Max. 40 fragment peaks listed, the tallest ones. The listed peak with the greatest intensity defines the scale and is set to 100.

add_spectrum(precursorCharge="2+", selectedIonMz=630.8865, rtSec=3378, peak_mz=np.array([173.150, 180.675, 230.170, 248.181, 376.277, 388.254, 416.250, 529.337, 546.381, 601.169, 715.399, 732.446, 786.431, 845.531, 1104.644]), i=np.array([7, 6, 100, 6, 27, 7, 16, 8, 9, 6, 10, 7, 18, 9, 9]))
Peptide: (tmt)-WLADAVK(tmt) (99%)
Formula: C54[13C]8H99N11[15N]2O14 | Calculated mass: 1259.7644 Da | Bonds covered: 5 of 6 | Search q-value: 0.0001 | From protein: Sulfurtransferase (mpst, A4QP04) | Protein positions: 13-19 | Precursor neutral mass: 1259.758 Da | Residues whose order the peaks leave open: A3-D4
Peak assignments: 230.170 [intact tag], 376.277 [y1], 786.431 [b5], 416.250 [b1], 715.399 [b4], 546.381 [y3], 845.531 [y6], 529.337 [b2], 388.254 [a1], 732.446 [y5]

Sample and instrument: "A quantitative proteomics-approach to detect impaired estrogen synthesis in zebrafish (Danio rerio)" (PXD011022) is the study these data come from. Sample from Danio rerio. The sample: material: liver; time: 21 days exposure. The proteins had been digested by trypsin. Instrument used: Q Exactive.